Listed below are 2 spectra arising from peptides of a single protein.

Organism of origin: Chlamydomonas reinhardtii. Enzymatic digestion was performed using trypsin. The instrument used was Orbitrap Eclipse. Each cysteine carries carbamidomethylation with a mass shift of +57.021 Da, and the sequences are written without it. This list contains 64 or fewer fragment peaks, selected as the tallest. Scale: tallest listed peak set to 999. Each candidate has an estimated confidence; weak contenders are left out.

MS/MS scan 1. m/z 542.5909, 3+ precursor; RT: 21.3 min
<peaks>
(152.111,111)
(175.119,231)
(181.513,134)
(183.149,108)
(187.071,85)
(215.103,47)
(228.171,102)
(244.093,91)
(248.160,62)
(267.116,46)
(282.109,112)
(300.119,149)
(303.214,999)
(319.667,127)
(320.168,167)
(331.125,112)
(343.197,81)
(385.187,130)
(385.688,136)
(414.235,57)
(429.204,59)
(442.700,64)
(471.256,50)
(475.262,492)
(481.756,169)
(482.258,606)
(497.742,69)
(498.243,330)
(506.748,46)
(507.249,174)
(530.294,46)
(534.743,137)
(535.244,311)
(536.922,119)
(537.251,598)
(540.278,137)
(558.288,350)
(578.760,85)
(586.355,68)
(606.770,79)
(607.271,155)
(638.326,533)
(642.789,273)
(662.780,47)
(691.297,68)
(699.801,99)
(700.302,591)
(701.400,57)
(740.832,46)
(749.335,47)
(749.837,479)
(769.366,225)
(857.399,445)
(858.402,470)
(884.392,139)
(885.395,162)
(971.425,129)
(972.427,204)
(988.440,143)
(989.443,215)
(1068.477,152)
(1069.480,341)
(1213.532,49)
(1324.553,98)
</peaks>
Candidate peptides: {"KVDAGSPSDMYGDKR": "99%"}
Identified fragments: 175.12 y1; 303.21 y2; 152.11 y2 2+; 475.26 y4; 638.33 y5; 319.67 y5 2+; 769.37 y6; 385.19 y6 2+; 884.39 y7; 442.70 y7 2+; 971.43 y8; 1068.48 y9; 534.74 y9 2+; 606.77 y11 2+; 699.80 y13 2+; 749.34 y14 2+; 228.17 b2; 343.20 b3; 414.24 b4; 471.26 b5; 558.29 b6; 857.40 b9; 429.20 b9 2+; 988.44 b10; 540.28 b6-H2O; 530.29 a6; 187.07 int(DA); 215.10 int(VD); 244.09 int(DAG); 282.11 int(PSD-H2O); 300.12 int(PSD); 331.13 int(DAGS); 858.40 b9 iso1

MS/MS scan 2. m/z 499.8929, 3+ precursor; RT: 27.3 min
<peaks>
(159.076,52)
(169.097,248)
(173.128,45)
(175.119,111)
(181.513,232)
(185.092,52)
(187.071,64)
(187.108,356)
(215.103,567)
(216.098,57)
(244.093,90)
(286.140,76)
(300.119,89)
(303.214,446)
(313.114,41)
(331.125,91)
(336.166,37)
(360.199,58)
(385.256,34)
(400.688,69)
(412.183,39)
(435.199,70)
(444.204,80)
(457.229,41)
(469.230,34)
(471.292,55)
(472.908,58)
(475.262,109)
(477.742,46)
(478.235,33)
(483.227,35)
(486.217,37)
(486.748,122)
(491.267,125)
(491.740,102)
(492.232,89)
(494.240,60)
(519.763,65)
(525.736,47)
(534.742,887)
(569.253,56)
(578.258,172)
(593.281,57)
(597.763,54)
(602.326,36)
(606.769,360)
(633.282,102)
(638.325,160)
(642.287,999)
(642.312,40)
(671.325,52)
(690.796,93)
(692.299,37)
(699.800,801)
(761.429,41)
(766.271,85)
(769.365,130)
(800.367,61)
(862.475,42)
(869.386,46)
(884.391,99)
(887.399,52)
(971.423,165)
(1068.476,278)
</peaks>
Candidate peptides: {"VDAGSPSDMYGDKR": "99%"}
Identified fragments: 175.12 y1; 303.21 y2; 475.26 y4; 638.33 y5; 769.37 y6; 884.39 y7; 971.42 y8; 486.22 y8 2+; 1068.48 y9; 534.74 y9 2+; 578.26 y10 2+; 606.77 y11 2+; 642.29 y12 2+; 699.80 y13 2+; 215.10 b2; 286.14 b3; 525.74 y9-H2O 2+; 569.25 y10-H2O 2+; 597.76 y11-H2O 2+; 633.28 y12-H2O 2+; 690.80 y13-H2O 2+; 412.18 b5-H2O; 187.11 a2; 159.08 int(DA-CO); 185.09 int(SP); 187.07 int(DA); 216.10 int(AGS); 244.09 int(DAG); 300.12 int(PSD); 331.13 int(DAGS)

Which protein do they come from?
PAS domain-containing protein (CHLRE_05g233650v5, A0A2K3DRY5).